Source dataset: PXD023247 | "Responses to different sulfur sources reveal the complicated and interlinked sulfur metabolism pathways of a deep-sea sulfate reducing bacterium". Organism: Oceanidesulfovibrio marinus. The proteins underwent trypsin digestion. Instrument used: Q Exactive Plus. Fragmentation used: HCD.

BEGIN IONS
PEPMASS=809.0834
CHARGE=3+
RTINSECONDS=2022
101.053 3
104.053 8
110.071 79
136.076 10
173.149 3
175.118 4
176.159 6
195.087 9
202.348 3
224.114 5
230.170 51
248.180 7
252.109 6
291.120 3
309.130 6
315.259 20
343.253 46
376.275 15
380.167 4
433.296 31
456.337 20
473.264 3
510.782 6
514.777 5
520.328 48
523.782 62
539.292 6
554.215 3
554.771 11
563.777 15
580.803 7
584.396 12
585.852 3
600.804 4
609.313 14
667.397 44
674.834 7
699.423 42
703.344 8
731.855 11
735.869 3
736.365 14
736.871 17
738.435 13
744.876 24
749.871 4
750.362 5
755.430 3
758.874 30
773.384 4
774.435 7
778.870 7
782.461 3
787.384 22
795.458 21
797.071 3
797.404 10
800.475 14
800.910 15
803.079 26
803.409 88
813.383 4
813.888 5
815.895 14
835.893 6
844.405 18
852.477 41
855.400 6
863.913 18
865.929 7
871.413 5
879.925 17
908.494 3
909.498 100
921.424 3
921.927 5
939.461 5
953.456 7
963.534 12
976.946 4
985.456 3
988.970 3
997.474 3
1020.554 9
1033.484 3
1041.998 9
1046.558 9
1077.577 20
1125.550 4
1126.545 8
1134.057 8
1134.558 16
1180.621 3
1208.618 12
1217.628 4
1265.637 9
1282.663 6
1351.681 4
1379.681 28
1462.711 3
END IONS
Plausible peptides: {"[TMT6plex]-IIQDTYGGMGNHGGGAFSGK[TMT6plex]": "high"}
Modified residues: a TMT 6/10/11-plex tag on the N-terminus and a TMT 6/10/11-plex tag on K20
Theoretical neutral mass: 2424.2262 Da
Bond coverage: 19 of 19
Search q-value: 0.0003
Protein match: S-adenosylmethionine synthase (metK, A0A6P1ZJX8)
Position in protein: 251-270
Measured neutral mass: 2424.228 Da
Residues whose order the peaks leave open: none
Peak annotations: 104.05 -> imm M | 110.07 -> imm H | 136.08 -> imm Y | 195.09 -> internal HG | 224.11 -> internal NH-CO | 230.17 -> whole tag | 252.11 -> internal NH | 309.13 -> internal GNH | 315.26 -> a1 | 343.25 -> b1 | 376.28 -> y1 | 433.30 -> y2 | 456.34 -> b2 | 514.78 -> y9-H2O 2+ | 520.33 -> y3 | 523.78 -> y9 2+ | 580.80 -> y10 2+ | 584.40 -> b3 | 600.80 -> y11-NH3 2+ | 609.31 -> y11 2+ | 667.40 -> y4 | 674.83 -> y12 2+ | 699.42 -> b4 | 703.34 -> y13 2+ | 731.86 -> y14 2+ | 738.44 -> y5 | 749.87 -> b12-H2O 2+ | 750.36 -> b12-NH3 2+ | 758.87 -> b12 2+ | 778.87 -> b13-NH3 2+ | 782.46 -> b5-H2O | 787.38 -> b13 2+ | 795.46 -> y6 | 800.48 -> b5 | 803.08 -> prec-H2O 3+ | 803.41 -> prec-NH3 3+ | 813.38 -> y15 2+ | 813.89 -> y15 2+ isotope | 815.90 -> b14 2+ | 835.89 -> b15-NH3 2+ | 844.41 -> b15 2+ | 852.48 -> y7 | 855.40 -> y16-NH3 2+ | 863.91 -> y16 2+ | 871.41 -> b16-NH3 2+ | 879.93 -> b16 2+ | 909.50 -> y8 | 921.42 -> y17 2+ | 921.93 -> y17 2+ isotope | 953.46 -> b17 2+ | 963.53 -> b6 | 976.95 -> y18-NH3 2+ | 985.46 -> y18 2+ | 1020.55 -> b7 | 1033.48 -> y19-NH3 2+ | 1042.00 -> y19 2+ | 1046.56 -> y9 | 1077.58 -> b8 | 1180.62 -> a9 | 1208.62 -> b9 | 1217.63 -> y11 | 1265.64 -> b10 | 1351.68 -> a11 | 1379.68 -> b11 | 1462.71 -> y14